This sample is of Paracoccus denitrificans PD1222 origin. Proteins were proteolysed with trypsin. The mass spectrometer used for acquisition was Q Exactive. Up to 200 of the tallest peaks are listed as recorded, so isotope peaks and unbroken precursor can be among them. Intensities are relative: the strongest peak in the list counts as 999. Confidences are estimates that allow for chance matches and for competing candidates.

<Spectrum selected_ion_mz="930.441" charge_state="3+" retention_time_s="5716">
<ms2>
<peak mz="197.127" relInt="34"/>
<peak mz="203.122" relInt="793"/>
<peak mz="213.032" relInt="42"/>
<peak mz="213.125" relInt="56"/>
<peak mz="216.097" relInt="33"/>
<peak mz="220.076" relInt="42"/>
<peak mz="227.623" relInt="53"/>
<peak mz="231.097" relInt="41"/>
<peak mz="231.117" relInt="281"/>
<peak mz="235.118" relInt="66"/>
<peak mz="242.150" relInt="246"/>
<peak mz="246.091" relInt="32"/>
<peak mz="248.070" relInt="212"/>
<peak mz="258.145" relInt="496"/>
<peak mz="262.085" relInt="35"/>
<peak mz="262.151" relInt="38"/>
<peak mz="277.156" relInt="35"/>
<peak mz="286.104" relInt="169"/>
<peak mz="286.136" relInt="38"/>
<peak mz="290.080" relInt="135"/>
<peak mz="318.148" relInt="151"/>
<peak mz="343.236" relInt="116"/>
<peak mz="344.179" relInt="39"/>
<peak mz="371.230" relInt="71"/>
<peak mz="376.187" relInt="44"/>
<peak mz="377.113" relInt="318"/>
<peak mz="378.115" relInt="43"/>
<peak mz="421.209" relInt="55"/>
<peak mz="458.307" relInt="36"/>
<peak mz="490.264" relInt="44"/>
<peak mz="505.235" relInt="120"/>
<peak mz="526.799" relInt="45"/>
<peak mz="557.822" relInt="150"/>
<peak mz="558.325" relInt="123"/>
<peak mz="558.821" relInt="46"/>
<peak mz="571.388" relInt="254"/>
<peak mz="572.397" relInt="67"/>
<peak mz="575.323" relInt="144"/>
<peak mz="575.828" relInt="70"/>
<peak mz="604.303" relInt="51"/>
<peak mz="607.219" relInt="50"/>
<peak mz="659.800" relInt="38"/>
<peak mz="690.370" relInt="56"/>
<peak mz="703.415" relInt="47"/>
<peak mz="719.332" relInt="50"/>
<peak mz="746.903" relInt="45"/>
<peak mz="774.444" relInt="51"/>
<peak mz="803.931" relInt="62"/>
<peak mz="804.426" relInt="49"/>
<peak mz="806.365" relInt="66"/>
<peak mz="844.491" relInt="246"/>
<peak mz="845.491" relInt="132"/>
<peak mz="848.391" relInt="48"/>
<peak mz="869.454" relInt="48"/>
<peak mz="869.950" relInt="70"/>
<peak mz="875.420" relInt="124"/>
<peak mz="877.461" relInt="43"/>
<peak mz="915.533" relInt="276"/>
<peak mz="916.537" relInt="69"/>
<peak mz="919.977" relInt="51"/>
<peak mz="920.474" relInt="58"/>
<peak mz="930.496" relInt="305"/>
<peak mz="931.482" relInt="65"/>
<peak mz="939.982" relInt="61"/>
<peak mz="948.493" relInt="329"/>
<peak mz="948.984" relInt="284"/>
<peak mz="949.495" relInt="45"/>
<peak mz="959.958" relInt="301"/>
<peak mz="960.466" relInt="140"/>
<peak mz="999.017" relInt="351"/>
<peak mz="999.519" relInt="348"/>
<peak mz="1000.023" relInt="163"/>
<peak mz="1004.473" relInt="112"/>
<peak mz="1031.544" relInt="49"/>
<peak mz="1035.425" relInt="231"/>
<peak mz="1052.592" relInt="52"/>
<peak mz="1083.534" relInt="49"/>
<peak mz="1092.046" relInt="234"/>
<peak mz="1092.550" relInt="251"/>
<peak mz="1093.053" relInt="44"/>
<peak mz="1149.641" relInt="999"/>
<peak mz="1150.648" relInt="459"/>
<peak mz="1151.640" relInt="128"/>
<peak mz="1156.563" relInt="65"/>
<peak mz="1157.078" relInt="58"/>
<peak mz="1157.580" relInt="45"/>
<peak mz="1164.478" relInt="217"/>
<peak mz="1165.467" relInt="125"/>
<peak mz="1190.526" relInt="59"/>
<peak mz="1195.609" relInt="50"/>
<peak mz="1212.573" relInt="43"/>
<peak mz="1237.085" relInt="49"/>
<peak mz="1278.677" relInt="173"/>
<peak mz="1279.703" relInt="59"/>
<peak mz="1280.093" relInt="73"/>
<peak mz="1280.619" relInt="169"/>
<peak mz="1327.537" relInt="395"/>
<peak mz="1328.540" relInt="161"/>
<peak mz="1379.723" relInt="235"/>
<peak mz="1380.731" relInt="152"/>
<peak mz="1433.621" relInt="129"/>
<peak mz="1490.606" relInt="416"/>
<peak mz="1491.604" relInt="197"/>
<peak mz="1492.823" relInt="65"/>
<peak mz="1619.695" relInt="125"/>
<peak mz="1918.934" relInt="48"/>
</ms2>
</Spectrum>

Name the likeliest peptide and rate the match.
MVSC[Carbamidomethyl]EWTGTMNLTEPHAGTDLGLLR
Conf.: 0.99

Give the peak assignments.
203.122: a2
220.076: int SC[Carbamidomethyl]-CO
231.097: int TE
231.117: b2
235.118: int PH
246.091: int MN
248.070: int SC[Carbamidomethyl]
262.085: int C[Carbamidomethyl]E-CO
290.080: int C[Carbamidomethyl]E
318.148: b3
377.113: int SC[Carbamidomethyl]E
378.115: int SC[Carbamidomethyl]E isotope
458.307: y4
526.799: y10 2+
571.388: y5
575.323: y11 2+
575.828: y11 2+ isotope
607.219: b5
690.370: y13 2+
746.903: y14 2+
803.931: y15 2+
804.426: y15 2+ isotope
844.491: y8
845.491: y8 isotope
869.454: y16 2+
869.950: y16 2+ isotope
915.533: y9
916.537: y9 isotope
919.977: y17 2+
920.474: y17 2+ isotope
939.982: y18-NH3 2+
948.493: y18 2+
999.017: y19 2+
999.519: y19 2+ isotope
1000.023: y19 2+ 2nd isotope
1052.592: y10
1083.534: y20-NH3 2+
1092.046: y20 2+
1092.550: y20 2+ isotope
1093.053: y20 2+ 2nd isotope
1149.641: y11
1150.648: y11 isotope
1156.563: y21 2+
1165.467: b10-H2O
1278.677: y12
1280.093: y23 2+
1379.723: y13
1380.731: y13 isotope
1492.823: y14
Probable second peptide in the scan: TGVIYYENDSDVNESR/2 at m/z 930.92, with b3 258.145, y2 262.151, b4 371.230, y4 505.235, y5 604.303, y6 719.332, y7 806.365, y10 1164.478, y11 1327.537, y12 1490.606